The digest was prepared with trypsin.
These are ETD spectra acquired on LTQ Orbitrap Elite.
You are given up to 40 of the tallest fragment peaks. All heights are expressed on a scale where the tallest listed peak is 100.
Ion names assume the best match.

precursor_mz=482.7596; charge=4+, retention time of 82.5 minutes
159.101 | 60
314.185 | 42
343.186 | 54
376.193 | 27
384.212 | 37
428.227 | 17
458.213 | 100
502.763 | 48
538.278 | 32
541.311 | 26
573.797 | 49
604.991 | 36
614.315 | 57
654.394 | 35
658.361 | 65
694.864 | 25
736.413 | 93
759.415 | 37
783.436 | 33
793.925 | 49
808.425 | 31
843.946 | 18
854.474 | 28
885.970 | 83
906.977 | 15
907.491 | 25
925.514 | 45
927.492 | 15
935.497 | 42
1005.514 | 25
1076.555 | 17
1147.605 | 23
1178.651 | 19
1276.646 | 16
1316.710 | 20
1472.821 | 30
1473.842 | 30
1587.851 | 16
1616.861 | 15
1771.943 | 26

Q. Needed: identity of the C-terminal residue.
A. That is arginine (R).

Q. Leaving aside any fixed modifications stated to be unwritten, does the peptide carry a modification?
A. No, there is none to report.

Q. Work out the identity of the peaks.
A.
  159.10 z1
  314.19 c3
  343.19 z3
  376.19 z6²⁺
  428.23 c4
  458.21 z4
  502.76 z9²⁺
  538.28 z10²⁺
  541.31 c5
  573.80 z11²⁺
  614.32 z5
  654.39 c6
  658.36 c13²⁺
  694.86 z13²⁺
  736.41 c14²⁺
  783.44 c7
  793.93 c15²⁺
  808.43 z15²⁺
  843.95 z16²⁺
  854.47 c8
  885.97 c17²⁺
  925.51 c9
  1147.61 z11+H
  1178.65 c12
  1276.65 z12+H
  1616.86 z15+H

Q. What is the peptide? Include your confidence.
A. QPANILEAAVPGHRDSPR (0.99)

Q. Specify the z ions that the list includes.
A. z1, z3, z4, z5, z6, z9, z10, z11, z13, z15 and z16.

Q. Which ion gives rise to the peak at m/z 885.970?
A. m/z 885.970 is c17²⁺: the first 17 residues (QPANILEAAVPGHRDSP), charge 2+.

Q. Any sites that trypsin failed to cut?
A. Cleavage was missed after R14, for a total of 1.

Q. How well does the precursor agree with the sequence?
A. The computed m/z is 482.7579; the error is therefore +3.6 ppm.